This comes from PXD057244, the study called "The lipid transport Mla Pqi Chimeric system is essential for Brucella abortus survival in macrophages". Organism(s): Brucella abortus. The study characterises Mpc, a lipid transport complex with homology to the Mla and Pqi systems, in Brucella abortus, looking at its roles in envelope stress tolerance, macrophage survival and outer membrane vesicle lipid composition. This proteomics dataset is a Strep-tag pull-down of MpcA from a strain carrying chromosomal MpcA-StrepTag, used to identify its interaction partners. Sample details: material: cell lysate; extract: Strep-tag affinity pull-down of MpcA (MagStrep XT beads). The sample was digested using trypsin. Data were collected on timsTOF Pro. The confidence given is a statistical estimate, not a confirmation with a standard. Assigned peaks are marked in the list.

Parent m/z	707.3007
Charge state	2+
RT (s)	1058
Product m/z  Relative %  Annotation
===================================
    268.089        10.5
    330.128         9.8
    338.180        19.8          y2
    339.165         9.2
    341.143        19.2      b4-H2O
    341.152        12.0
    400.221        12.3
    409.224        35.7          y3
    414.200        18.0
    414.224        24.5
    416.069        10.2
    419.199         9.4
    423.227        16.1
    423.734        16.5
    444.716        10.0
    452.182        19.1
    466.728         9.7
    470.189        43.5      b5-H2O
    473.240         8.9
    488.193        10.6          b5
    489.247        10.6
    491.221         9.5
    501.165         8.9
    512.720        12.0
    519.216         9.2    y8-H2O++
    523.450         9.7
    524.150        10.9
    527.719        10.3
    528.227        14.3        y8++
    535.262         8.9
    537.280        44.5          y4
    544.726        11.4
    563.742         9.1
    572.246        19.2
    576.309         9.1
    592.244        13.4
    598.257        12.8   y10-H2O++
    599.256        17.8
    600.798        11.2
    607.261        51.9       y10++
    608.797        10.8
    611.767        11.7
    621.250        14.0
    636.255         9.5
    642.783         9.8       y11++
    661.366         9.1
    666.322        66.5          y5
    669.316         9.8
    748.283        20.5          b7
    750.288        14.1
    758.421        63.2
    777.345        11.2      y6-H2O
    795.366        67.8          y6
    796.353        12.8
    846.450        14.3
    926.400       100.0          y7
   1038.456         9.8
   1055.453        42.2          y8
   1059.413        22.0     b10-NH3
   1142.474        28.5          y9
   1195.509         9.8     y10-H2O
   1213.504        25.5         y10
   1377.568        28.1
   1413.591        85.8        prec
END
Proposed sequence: EAASEMEEQAYR (0.99)
PTMs: none; Chemical formula: C57H88N16O24S; Calculated monoisotopic mass: 1412.5878 Da; Mass error: -0.7 ppm; Intensity explained: 57%; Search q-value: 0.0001; From protein: Hypothetical membrane protein (BruAb1_1664, Q57BK1); Protein's organism: Brucella abortus; Observed mass: 1412.587 Da; Residues whose order the peaks leave open: Y11-R12